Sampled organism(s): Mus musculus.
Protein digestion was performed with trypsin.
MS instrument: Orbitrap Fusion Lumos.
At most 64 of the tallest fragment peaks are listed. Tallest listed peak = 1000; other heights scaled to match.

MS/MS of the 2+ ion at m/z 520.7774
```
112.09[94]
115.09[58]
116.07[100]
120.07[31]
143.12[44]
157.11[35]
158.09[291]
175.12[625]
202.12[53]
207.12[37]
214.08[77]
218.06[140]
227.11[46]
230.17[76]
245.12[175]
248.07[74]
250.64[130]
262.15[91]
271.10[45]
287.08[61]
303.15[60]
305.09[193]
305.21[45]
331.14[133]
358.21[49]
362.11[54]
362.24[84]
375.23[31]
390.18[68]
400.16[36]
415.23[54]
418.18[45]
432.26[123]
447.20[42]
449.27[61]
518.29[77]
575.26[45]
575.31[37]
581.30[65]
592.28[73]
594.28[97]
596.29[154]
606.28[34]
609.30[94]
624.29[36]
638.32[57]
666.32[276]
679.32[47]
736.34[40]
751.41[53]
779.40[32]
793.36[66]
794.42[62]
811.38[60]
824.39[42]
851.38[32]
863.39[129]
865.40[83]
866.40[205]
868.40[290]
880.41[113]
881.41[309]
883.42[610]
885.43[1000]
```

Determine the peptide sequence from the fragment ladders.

Charge 2+ and m/z 520.7774 put the neutral mass of the precursor at 1039.540 Da.

Reading the y ions from the C-terminus, with water plus a proton (19.018) as the start:
y1 175.12: +156.10 = R
y2 262.15: +87.03 = S
y3 375.23: +113.08 = L/I
y4 432.26: +57.03 = G
y5 592.28: +160.02 = C(+57.02)
y6 679.32: +87.04 = S
Last y ion to MH+: 361.23 = G with the terminal +304.21

b ladder from the N-terminus, baseline proton = 1.007:
b1 362.24: +361.23 = G with the terminal +304.21
b2 449.27: +87.03 = S
b3 609.30: +160.03 = C(+57.02)
b4 666.32: +57.02 = G
b5 779.40: +113.08 = L/I
From the end of the b ladder to the whole peptide (MH+, less water): 243.14 = tentatively R + S, order unknown

The match is [+304.2071]-GSC[+57.0215]GLSR (calculated mass 1039.541 Da). Telling L from I takes more than these masses.

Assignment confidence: 99%
Explained peaks:
112.09,imm. R-NH3
157.11,y1-H2O
158.09,y1-NH3
175.12,y1
245.12,y2-NH3
262.15,y2
287.08,int. SC[+57.0215]G-H2O
305.09,int. SC[+57.0215]G
305.21,intact tag
331.14,int. C[+57.0215]GL
358.21,y3-NH3
362.24,b1
375.23,y3
415.23,y4-NH3
418.18,int. SC[+57.0215]GL
432.26,y4
449.27,b2
575.26,y5-NH3
581.30,a3
592.28,y5
609.30,b3
638.32,a4
666.32,b4
679.32,y6
751.41,a5
779.40,b5